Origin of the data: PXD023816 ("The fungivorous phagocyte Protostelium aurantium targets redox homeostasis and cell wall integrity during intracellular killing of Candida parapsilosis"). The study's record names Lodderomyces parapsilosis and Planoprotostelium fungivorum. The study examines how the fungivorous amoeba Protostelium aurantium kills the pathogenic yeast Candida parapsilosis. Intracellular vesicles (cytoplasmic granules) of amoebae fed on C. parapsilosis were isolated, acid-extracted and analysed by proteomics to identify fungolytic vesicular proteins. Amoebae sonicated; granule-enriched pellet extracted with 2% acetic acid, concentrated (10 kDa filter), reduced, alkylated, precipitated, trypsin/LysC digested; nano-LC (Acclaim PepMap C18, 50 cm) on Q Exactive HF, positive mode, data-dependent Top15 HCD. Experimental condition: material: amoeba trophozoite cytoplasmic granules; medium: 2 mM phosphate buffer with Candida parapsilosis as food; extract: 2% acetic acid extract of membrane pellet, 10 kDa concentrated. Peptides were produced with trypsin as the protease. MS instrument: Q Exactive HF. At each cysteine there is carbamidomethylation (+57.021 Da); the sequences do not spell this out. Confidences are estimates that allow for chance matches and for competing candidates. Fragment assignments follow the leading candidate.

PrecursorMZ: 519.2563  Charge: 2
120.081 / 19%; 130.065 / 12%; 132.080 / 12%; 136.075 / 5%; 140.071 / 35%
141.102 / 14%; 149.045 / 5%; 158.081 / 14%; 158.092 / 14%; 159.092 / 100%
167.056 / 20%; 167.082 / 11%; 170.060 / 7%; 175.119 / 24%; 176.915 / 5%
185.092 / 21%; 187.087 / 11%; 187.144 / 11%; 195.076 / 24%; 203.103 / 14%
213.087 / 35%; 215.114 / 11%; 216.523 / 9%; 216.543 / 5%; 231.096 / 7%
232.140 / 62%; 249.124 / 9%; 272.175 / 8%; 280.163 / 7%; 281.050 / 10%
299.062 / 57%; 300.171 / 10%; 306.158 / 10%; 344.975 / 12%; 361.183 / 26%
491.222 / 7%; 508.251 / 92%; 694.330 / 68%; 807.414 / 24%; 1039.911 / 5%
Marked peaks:
175.12: y1
232.14: y2
361.18: y3
508.25: y4
694.33: y5
807.41: y6
231.10: b2
158.09: y1-NH3
215.11: y2-NH3
491.22: y4-NH3
213.09: b2-H2O
203.10: a2
272.18: int LW-CO
300.17: int LW
120.08: F immonium
159.09: W immonium
Sequence: ETLWFEGR (near certain)
Molecular formula: C48H68N12O14
Monoisotopic mass: 1036.4978 Da
Precursor error: +0.2 ppm
Matched intensity: 61%
Backbone bonds with an ion: 6 of 7
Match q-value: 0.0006
Precursor neutral mass: 1036.498 Da